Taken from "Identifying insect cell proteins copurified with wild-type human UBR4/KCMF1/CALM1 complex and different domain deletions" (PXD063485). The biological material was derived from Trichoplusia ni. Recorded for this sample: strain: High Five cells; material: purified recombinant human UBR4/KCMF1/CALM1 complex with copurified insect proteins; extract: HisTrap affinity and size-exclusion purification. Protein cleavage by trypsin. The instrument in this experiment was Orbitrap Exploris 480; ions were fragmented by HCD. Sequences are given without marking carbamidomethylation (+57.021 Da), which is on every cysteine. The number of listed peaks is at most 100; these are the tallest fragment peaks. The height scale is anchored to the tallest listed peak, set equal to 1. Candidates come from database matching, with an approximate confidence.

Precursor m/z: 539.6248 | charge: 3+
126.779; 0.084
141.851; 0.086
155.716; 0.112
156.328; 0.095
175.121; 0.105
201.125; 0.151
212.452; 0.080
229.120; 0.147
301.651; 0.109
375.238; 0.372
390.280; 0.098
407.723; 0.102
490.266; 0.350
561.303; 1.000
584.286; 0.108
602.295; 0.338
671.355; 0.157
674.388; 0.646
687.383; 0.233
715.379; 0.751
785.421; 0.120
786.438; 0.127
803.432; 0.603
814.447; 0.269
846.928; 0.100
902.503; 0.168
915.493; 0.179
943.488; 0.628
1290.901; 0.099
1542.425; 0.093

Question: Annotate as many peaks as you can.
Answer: [(175.121, "y_1"), (375.238, "y_3"), (490.266, "y_4"), (561.303, "y_5"), (674.388, "y_6"), (803.432, "y_7"), (902.503, "y_8"), (602.295, "b_5"), (301.651, "b_5++"), (715.379, "b_6"), (814.447, "b_7"), (407.723, "b_7++"), (943.488, "b_8"), (785.421, "y_7-H2O"), (584.286, "b_5-H2O"), (687.383, "a_6"), (915.493, "a_8"), (201.125, "int SI"), (229.120, "int VE")]

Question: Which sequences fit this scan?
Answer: TNRETIVEIADSIR, confident